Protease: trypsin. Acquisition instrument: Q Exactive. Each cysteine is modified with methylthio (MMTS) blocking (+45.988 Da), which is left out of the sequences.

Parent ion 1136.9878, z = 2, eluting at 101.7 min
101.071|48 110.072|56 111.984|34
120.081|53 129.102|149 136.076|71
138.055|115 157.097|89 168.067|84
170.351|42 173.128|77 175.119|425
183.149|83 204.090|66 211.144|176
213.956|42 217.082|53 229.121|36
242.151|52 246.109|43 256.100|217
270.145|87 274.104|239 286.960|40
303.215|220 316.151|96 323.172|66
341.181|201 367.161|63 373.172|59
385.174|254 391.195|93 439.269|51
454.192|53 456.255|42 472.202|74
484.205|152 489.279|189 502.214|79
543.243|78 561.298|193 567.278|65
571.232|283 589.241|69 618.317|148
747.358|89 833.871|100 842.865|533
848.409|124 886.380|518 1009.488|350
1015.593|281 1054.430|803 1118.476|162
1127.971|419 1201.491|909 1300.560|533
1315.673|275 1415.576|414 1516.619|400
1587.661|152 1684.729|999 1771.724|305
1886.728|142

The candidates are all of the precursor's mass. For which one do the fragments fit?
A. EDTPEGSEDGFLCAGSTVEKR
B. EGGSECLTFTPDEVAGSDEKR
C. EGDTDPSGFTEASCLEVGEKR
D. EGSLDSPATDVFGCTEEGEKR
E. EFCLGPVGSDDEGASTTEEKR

EGSLDSPATDVFGCTEEGEKR, labeled D.

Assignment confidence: 0.99
Fragment assignments:
120.081	immonium F
175.119	y_1
217.082	internal-TD
246.109	a_3
270.145	internal-PAT
274.104	b_3
303.215	y_2
316.151	internal-SLD
373.172	internal-GSLD
484.205	b_5-H2O
489.279	y_4
502.214	b_5
571.232	b_6-H2O
589.241	b_6
618.317	y_5
747.358	y_6
833.871	y_15-H2O²⁺
842.865	y_15²⁺
848.409	y_7
886.380	y_16²⁺
1054.430	y_9
1127.971	p-H2O²⁺
1201.491	y_10
1300.560	y_11
1415.576	y_12
1516.619	y_13
1587.661	y_14
1684.729	y_15